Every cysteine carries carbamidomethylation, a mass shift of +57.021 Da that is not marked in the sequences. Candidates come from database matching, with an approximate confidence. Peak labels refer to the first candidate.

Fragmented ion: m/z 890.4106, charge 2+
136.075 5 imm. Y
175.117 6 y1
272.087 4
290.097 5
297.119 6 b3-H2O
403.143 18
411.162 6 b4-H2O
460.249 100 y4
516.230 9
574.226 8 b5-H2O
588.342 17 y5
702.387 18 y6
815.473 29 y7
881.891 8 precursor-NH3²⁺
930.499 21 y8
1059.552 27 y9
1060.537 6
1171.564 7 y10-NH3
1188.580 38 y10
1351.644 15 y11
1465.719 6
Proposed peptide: EANNYEEDLNKPTSR
Conf.: 99%
Mods: none; Monoisotopic mass: 1778.8071 Da; Mass error: -0.3 ppm; Cleavages seen: 9 of 14; Observed mass: 1778.807 Da; Stretches of unproven order: E1-N4, P12-S14

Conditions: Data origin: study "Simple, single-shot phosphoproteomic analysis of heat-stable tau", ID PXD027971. The study covers Macaca mulatta and Rattus norvegicus. The sample: material: dorsolateral prefrontal cortex; time: 7 years of age; age group: young; extract: heat-stable fraction, total lysate (unenriched). Proteolytic enzyme: trypsin. Note that the instrument was Q Exactive.